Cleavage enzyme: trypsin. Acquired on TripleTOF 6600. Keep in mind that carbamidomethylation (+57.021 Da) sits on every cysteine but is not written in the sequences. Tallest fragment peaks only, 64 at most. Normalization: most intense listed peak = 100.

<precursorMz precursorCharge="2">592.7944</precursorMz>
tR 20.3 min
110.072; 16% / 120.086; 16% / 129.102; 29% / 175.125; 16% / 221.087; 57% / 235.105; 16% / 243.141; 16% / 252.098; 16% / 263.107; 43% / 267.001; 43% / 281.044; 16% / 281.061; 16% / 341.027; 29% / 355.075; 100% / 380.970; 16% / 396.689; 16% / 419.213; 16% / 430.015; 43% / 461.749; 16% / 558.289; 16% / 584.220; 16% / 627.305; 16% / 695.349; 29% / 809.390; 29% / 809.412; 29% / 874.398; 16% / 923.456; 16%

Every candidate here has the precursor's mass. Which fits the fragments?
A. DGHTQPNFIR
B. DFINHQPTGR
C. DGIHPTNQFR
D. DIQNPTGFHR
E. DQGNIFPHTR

B, peptide DFINHQPTGR. Totals of matched b and y ions: 1 for A, 7 for B, 1 for C, 1 for D and 1 for E.

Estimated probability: 99%
Interpreted peaks: imm H (110.07); y(1) (175.13); a(2) (235.11); b(2) (263.11); y(7)-NH3^2+ (396.69); y(8)^2+ (461.75); y(5) (558.29); b(5) (627.31); y(6) (695.35); y(7) (809.41)